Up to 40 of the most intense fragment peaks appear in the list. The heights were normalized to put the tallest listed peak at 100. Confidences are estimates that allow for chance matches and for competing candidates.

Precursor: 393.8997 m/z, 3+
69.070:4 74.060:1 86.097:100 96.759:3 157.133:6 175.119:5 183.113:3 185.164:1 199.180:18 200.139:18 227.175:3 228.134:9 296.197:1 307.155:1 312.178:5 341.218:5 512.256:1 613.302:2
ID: IINLLTAEHR
Assignment confidence: 99%
Mods: none
Chemical formula: C52H90N16O15
Share of listed intensity explained: 90%
Protein: glutathione transferase (TRIADDRAFT_38086, B3S535)
Residues whose order the peaks leave open: A7-E8
Explained peaks:
- 175.12: y1
- 312.18: y2
- 512.26: y4
- 613.30: y5
- 307.16: y5++
- 227.18: b2
- 341.22: b3
- 199.18: a2
- 200.14: int IN-CO
- 228.13: int IN
- 74.06: immonium T
- 86.10: immonium L/I

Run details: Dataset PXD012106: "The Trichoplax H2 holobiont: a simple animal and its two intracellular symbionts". The origin of the sample is Trichoplax sp. H2. Sample conditions: material: whole animals. The proteins underwent trypsin digestion. Run on Q Exactive, fragmented with HCD.